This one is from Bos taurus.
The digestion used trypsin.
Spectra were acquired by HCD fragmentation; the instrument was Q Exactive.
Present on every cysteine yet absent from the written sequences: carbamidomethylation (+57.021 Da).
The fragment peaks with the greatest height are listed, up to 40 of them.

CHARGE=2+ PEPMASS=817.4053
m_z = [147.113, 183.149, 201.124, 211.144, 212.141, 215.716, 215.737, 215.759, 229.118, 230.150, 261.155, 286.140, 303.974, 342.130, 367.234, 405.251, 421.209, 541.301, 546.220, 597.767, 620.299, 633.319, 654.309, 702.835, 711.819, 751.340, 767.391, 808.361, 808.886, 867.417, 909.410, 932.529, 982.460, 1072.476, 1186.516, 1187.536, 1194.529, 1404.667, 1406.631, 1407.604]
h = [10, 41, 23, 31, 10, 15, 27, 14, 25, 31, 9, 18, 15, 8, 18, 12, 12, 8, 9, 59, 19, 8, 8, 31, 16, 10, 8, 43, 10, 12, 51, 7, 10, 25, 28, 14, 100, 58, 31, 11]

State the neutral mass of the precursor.
1632.796 Da. Working: subtract the proton mass 1.00728 from the m/z, then multiply by 2.

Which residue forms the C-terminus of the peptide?
K (lysine).

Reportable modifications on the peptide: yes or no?
No reportable modification.

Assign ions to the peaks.
y11 = 1194.529, y11²⁺ = 597.767, y13 = 1404.667, y13²⁺ = 702.835, b2 = 230.150, y8 = 867.417, y1 = 147.113, precursor-NH3²⁺ = 808.886, b2-H2O = 212.141, b7 = 767.391, y12²⁺ = 654.309, y6 = 633.319

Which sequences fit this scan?
TKPLPDDSFGATEQK (prob. 99%)
Likely co-fragmented peptide: VEGYNYTGMGNSTNK, charge 2, m/z 817.86; its peaks: b2 = 229.118, y2 = 261.155, b3 = 286.140, y6 = 620.299, y7 = 751.340, y8 = 808.361, y9 = 909.410, y10 = 1072.476, y11 = 1186.516